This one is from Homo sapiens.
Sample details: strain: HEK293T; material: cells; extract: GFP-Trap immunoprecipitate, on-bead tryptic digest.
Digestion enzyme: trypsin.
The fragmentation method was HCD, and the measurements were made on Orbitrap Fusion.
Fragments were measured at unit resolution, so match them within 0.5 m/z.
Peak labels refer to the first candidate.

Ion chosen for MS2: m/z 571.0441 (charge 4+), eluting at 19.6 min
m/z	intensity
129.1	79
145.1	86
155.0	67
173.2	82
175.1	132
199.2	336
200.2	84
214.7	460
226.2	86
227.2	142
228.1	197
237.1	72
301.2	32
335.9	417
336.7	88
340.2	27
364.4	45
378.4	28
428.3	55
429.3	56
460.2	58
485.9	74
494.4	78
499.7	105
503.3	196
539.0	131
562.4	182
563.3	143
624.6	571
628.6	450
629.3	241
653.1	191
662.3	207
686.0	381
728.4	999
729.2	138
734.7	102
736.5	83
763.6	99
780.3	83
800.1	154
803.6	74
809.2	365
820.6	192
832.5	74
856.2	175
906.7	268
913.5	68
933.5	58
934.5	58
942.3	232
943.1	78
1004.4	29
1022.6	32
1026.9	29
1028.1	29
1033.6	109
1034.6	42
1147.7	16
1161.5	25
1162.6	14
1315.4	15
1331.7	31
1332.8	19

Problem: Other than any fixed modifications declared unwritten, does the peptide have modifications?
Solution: Modifications to report: none.

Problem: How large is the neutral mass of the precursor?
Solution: Multiplying (m/z − 1.00728) by 4 gives a neutral mass of 2280.147 Da.

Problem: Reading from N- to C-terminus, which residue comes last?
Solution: Arginine [R].

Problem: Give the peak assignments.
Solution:
y1	175.1
a2	199.2
b2	227.2
y4	460.2
b13 2+ or b7-H2O	624.6
y19 3+	628.6
y20 3+	662.3
y21 3+	686.0
a8	728.4
y14 2+	734.7
y15 2+	763.6
y16 2+	820.6
b17 2+	832.5
y17 2+	856.2
y18 2+	906.7
y19 2+	942.3
y21 2+	1028.1
y10	1033.6
y10 isotope	1034.6
y11	1161.5
y11 isotope	1162.6
y13	1331.7
y13 isotope	1332.8

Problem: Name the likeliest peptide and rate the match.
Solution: LLATATANGHGLKGNDESAGLDR - firm, 99%

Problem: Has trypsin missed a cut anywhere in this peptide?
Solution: 1 in total, after K13.

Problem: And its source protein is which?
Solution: Ubiquitin carboxyl-terminal hydrolase 36 (USP36, Q9P275), residues 585 to 607.

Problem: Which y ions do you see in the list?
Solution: y1, y4, y10, y11, y13, y14, y15, y16, y17, y18, y19, y20 and y21.